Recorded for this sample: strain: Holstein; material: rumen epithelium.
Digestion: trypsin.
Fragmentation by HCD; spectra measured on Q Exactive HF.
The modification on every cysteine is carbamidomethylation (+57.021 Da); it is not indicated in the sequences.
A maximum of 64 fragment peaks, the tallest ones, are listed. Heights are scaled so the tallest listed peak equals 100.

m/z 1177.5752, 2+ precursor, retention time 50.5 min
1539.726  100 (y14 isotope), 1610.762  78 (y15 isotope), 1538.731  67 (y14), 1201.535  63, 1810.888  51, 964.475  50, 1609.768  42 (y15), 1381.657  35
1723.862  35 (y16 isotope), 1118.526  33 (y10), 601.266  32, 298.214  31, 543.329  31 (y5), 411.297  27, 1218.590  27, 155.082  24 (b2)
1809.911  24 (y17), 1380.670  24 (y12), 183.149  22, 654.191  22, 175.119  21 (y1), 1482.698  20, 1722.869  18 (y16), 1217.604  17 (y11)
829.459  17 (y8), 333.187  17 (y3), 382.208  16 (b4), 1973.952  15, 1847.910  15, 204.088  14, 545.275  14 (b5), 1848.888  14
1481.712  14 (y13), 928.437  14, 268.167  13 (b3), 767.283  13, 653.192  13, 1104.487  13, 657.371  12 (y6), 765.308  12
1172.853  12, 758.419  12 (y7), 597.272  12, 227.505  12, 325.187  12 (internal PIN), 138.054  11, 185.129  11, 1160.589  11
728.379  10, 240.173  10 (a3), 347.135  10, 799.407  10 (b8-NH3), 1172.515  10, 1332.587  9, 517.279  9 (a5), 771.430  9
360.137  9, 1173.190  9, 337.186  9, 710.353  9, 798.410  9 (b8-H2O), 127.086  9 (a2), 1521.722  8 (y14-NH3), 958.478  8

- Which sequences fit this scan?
  GPINYSLAGTYVCEATNPIGTR (high, 99%)
Probable second peptide in the scan: LGLGIDEDDPTADDSSAAVTEEMPPLEGDDDTSR, 3+, precursor 1178.51. Ions: 765.308 (y7); 1104.487 (y10); 1201.535 (y11); 1332.587 (y12)